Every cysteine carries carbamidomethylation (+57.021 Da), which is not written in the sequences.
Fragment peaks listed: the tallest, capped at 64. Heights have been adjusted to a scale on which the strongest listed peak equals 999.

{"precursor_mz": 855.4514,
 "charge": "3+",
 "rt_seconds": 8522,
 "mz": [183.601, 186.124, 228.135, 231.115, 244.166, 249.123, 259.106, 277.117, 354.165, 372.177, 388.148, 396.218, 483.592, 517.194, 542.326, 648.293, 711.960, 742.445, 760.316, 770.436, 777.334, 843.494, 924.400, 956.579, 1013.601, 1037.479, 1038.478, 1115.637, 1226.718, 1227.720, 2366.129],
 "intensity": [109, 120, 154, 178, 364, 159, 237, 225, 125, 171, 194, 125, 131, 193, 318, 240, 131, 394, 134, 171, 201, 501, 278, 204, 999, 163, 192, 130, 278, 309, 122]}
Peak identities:
- y2, 244.166
- y5, 542.326
- y7, 742.445
- y8, 843.494
- y9, 956.579
- y10, 1013.601
- y12, 1226.718
- b2, 277.117
- b5, 648.293
- b6, 777.334
- b7, 924.400
- b8, 1037.479
- b2-H2O, 259.106
- b3-H2O, 388.148
- b4-H2O, 517.194
- a2, 249.123
- internal IN, 228.135
- internal EEL-H2O, 354.165
- internal EEL, 372.177
- b8 M+1, 1038.478
- y12 M+1, 1227.720
Peptide call: EFEELEFLSTINVGLTSIANLPK
Match confidence: 99%
Modified residues: none
Monoisotopic mass: 2563.3421 Da
Precursor mass error: -3.8 ppm
Bond coverage: 12 of 22
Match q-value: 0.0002
Precursor neutral mass: 2563.332 Da
Termini: one end was not made by the enzyme

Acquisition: The origin of the sample is Cricetulus griseus. Proteolytic enzyme: trypsin. Mass spectrometer: Orbitrap Eclipse. Fragmentation method: HCD.